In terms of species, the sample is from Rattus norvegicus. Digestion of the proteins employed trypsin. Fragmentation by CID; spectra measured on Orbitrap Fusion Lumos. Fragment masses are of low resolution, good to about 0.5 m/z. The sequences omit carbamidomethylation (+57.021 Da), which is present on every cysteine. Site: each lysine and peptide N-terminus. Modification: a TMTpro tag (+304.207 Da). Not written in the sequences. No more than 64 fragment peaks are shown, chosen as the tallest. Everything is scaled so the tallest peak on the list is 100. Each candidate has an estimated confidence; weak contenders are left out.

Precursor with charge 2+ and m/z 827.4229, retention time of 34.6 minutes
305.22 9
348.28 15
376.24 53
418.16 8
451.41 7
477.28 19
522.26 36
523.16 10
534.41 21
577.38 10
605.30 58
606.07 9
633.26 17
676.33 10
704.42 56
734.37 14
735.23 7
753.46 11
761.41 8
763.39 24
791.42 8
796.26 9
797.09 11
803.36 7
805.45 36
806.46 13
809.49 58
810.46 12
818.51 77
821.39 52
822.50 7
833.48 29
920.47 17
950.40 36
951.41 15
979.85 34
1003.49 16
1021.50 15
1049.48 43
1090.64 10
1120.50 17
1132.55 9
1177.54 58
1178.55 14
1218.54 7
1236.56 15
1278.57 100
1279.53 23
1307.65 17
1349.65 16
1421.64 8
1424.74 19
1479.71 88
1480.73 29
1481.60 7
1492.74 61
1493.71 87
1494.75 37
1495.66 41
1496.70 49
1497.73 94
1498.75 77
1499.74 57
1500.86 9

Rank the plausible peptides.
ATGAVESTSQAGDR
Probability: 99%

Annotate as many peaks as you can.
a1 at 348.28, b1 at 376.24, y4 at 418.16, b2 at 477.28, b3 at 534.41, a4 at 577.38, b4 at 605.30, y6 at 633.26, a5 at 676.33, b5 at 704.42, y7 at 734.37, y7 13C at 735.23, y8-H2O at 803.36, a6 at 805.45, precursor-H2O^2 at 818.51, y8 at 821.39, y8 13C at 822.50, b6 at 833.48, b7 at 920.47, y9 at 950.40, y9 13C at 951.41, b8-H2O at 1003.49, b8 at 1021.50, y10 at 1049.48, b9-H2O at 1090.64, y11 at 1120.50, y12 at 1177.54, y12 13C at 1178.55, b10-H2O at 1218.54, b10 at 1236.56, y13 at 1278.57, y13 13C at 1279.53, b11 at 1307.65, b13 at 1479.71, b13 13C at 1480.73

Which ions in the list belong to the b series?
b1, b2, b3, b4, b5, b6, b7, b8, b10, b11 and b13.

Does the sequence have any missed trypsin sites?
It has none.